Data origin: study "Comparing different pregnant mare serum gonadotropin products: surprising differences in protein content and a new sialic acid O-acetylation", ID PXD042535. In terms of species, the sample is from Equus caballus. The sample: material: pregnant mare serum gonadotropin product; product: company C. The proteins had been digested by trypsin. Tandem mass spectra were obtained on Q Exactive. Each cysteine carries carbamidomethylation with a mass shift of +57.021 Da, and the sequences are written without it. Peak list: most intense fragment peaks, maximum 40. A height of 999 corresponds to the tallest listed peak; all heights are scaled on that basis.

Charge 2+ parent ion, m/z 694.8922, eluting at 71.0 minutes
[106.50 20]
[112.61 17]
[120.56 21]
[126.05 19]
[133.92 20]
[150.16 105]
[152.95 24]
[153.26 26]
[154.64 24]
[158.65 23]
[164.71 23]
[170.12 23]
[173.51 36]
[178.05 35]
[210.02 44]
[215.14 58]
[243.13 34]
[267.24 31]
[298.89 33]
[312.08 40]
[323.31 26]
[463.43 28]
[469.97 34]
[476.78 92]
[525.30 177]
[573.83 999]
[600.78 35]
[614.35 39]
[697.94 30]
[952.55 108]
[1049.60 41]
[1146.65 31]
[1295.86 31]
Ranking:
#1 ELPPPQLPLEQK (confidence 85%)
#2 anything else (confidence 15%)
Chemical formula: C64H105N15O19
Calculated mass: 1387.7711 Da
Explained intensity: 68%
Backbone bonds with an ion: 4 of 11
Taxon: Equus caballus
Cleavage: one end was not made by the enzyme
Residues the ladder does not order: E1-L2, P5-L7, P8-K12
Fragment matches: 215.14 [a2]; 243.13 [b2]; 476.78 [y8^2]; 525.30 [y9^2]; 573.83 [y10^2]; 614.35 [y5]; 952.55 [y8]; 1049.60 [y9]; 1146.65 [y10]